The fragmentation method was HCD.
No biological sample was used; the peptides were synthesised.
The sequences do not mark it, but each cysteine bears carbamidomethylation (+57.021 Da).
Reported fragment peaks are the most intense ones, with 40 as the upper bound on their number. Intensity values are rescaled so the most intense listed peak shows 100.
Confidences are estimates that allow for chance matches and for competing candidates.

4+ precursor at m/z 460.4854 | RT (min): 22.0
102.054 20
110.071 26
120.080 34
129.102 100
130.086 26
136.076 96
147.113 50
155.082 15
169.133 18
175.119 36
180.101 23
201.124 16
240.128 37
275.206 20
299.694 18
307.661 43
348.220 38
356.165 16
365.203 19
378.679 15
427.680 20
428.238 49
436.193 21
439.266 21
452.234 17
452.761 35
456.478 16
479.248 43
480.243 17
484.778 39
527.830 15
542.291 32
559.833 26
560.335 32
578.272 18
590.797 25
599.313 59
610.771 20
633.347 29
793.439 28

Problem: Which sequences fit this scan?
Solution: ARHNYNDLCPPIGRR
Certainty: almost certain
Not ruled out: -

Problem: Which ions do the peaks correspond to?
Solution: 110.071 (immonium H), 130.086 (y3^3), 136.076 (immonium Y), 175.119 (y1), 240.128 (b4^2), 299.694 (y5^2), 348.220 (y6^2), 365.203 (b3), 378.679 (b6^2), 427.680 (b7-17^2), 428.238 (y7^2), 436.193 (b7^2), 479.248 (b4), 484.778 (y8^2), 542.291 (y9^2), 590.797 (y10-17^2), 599.313 (y10^2)

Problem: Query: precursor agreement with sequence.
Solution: Calc. m/z 460.4852, error +0.4 ppm.

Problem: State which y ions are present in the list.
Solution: y1, y3, y5, y6, y7, y8, y9 and y10.

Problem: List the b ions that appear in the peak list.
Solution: b3, b4, b6 and b7.